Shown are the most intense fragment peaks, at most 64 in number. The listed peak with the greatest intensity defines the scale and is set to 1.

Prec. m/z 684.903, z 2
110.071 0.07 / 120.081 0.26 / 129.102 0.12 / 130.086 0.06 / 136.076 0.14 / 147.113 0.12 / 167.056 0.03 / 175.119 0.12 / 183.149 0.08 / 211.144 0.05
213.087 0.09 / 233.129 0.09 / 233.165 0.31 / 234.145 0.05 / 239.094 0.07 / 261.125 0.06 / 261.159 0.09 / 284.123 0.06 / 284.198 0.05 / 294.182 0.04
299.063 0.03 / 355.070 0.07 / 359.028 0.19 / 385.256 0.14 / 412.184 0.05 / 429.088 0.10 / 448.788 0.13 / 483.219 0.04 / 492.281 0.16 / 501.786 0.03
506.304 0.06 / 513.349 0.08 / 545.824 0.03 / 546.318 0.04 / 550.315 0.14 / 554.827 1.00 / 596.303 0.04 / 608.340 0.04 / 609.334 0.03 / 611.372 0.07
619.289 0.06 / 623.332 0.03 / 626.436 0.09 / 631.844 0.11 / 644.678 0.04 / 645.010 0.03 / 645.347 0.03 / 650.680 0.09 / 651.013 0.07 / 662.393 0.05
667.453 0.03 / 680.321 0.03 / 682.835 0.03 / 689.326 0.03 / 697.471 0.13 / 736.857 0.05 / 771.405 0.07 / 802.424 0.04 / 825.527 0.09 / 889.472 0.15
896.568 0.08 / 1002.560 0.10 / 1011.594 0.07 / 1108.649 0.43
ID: FLPDAQALKPIR [99%]
PTMs: none; Elemental formula: C64H105N17O16; Matched intensity: 57%; Precursor neutral mass: 1367.791 Da
Labelled peaks: 120.081 is immonium F, 175.119 is y1, 183.149 is LP-CO internal, 211.144 is LP internal, 213.087 is PD internal, 233.165 is a2, 261.159 is b2, 284.123 is PDA internal, 385.256 is y3, 412.184 is PDAQ internal, 448.788 is y8(2+), 483.219 is PDAQA internal, 506.304 is y9(2+), 513.349 is y4, 545.824 is y10-H2O(2+), 546.318 is y10-NH3(2+), 554.827 is y10(2+), 596.303 is PDAQAL internal, 611.372 is y11(2+), 626.436 is y5, 697.471 is y6, 825.527 is y7, 896.568 is y8, 1011.594 is y9, 1108.649 is y10

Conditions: The analysed material came from Homo sapiens. Experimental condition: run type: fraction series; strain: MHCC97H; material: cells; health: hepatocellular carcinoma; method: Q Exactive, data-dependent LC-MS/MS; fraction: fraction 15. The fragments were produced by HCD.